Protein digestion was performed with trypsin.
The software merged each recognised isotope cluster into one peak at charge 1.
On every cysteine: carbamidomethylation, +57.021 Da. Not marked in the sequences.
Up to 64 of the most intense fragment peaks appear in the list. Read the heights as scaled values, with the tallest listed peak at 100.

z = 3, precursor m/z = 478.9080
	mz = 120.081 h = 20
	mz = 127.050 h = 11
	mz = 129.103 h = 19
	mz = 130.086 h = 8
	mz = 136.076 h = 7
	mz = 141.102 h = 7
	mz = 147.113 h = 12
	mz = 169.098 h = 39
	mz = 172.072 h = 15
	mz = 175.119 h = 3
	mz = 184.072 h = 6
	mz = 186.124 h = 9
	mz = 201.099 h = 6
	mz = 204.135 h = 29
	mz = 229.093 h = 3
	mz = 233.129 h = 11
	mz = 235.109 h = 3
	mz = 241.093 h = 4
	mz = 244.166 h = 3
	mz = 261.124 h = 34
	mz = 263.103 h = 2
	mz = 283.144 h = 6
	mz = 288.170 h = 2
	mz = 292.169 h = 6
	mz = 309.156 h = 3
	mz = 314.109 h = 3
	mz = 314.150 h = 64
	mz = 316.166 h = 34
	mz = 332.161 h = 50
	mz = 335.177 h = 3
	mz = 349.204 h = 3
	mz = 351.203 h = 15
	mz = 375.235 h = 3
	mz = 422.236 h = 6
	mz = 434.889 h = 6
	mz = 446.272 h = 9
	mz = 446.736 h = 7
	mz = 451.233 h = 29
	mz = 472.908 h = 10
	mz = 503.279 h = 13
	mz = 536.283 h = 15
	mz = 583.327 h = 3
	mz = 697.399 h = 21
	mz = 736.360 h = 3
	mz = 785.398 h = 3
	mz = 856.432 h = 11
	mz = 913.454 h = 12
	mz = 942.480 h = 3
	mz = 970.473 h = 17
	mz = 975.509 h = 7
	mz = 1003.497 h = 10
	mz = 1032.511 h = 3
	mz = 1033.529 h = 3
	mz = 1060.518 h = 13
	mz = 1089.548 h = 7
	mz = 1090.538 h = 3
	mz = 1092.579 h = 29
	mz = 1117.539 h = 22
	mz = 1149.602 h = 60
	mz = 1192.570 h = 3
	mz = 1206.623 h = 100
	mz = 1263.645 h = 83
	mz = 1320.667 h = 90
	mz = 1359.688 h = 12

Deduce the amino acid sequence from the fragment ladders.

At charge 3+, a precursor m/z of 478.9080 gives a neutral mass of 1433.702 Da.

With water plus a proton (19.018) as the starting point, the y ladder from the C-terminus reads:
y1 147.113: +128.095 = K
y2 204.135: +57.022 = G
y3 351.203: +147.068 = F
y4 422.236: +71.033 = A
y(n) 536.283: +114.047 = perhaps N, or G + G
y(n) 736.360: +200.077 = tentatively A + E, order unknown
y(n) 1092.579: +356.219 = residues not identified by this step
y(n) 1149.602: +57.023 = G
y(n) 1206.623: +57.021 = G
y(n) 1263.645: +57.022 = G
y(n) 1320.667: +57.022 = G
From the end of the y ladder to the whole peptide (MH+): 114.04 = perhaps N, or G + G

We read the b series from the N-terminus, starting from a proton (1.007):
b(n) 172.072: +171.065 = tentatively G + N, order unknown
b(n) 229.093: +57.021 = G

Sequence with mass gaps: <114.04>GGGG<356.219><200.077><114.047>AFGK.

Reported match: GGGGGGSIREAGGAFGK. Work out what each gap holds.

- GG: calculated 114.043, observed 114.04
- SIR: calculated 356.217, observed 356.219
- EA: calculated 200.080, observed 200.077
- GG: calculated 114.043, observed 114.047
The peptide's calculated mass is 1433.701 Da.

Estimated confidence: almost certain, 99%
Ion assignments:
| m/z | ion |
|---|---|
| 147.113 | y1 |
| 204.135 | y2 |
| 351.203 | y3 |
| 422.236 | y4 |
| 536.283 | y6 |
| 736.360 | y8 |
| 446.736 | y9++ |
| 503.279 | y10++ |
| 1092.579 | y11 |
| 1149.602 | y12 |
| 1206.623 | y13 |
| 1263.645 | y14 |
| 1320.667 | y15 |
| 172.072 | b3 |
| 229.093 | b4 |
| 129.103 | y1-H2O |
| 130.086 | y1-NH3 |
| 186.124 | y2-H2O |
| 1359.688 | y16-H2O |
| 201.099 | a4 |
| 472.908 | p-H2O+++ |
| 120.081 | Imm-F |